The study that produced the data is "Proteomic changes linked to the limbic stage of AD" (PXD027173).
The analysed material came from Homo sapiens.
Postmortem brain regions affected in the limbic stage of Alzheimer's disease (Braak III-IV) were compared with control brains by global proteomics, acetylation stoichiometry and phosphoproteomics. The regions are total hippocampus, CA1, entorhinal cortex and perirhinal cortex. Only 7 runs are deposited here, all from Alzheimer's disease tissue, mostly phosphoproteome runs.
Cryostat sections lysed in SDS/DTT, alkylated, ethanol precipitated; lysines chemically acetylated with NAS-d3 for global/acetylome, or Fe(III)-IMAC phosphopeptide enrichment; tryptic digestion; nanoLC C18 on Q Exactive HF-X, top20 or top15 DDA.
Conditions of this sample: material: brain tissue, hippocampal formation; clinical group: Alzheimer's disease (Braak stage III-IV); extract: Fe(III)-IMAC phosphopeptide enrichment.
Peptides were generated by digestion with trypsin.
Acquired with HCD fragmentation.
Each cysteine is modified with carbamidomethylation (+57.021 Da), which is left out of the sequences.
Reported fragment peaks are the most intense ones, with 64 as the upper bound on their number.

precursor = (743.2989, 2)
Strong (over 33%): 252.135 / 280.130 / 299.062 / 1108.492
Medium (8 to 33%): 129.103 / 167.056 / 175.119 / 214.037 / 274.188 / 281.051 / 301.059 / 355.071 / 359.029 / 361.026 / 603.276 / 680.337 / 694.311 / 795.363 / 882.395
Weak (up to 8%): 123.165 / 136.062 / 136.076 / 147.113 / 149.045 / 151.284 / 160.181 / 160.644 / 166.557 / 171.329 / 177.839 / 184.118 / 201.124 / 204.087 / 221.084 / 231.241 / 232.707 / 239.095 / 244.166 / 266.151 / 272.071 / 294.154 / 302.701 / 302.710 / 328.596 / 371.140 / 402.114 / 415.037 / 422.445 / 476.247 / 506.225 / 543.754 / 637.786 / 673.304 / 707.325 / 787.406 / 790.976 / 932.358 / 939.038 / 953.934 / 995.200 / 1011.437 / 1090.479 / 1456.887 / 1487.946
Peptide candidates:
1) (ac)-AS(ph)PPESDGFSDVR (confidence 99%)
Calculated monoisotopic mass: 1484.5821 Da
Precursor mass error: +0.8 ppm
Explained intensity: 46%
Bond coverage: 9 of 12
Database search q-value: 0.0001
Protein: Insulin receptor substrate 1 (IRS1, P35568)
Species: Homo sapiens
Order not shown by the fragments: A1-S2, G8-F9, S10-D11
Peak labels: 1108.492 -> y(10), 280.130 -> b(3)-H3PO4, 274.188 -> y(2), 694.311 -> precursor-H3PO4++, 603.276 -> y(11)++, 882.395 -> y(8), 680.337 -> y(6), 795.363 -> y(7), 175.119 -> y(1), 281.051 -> b(2), 506.225 -> y(9)++, 1011.437 -> y(9), 1090.479 -> y(10)-H2O, 476.247 -> y(4), 637.786 -> y(12)-H3PO4++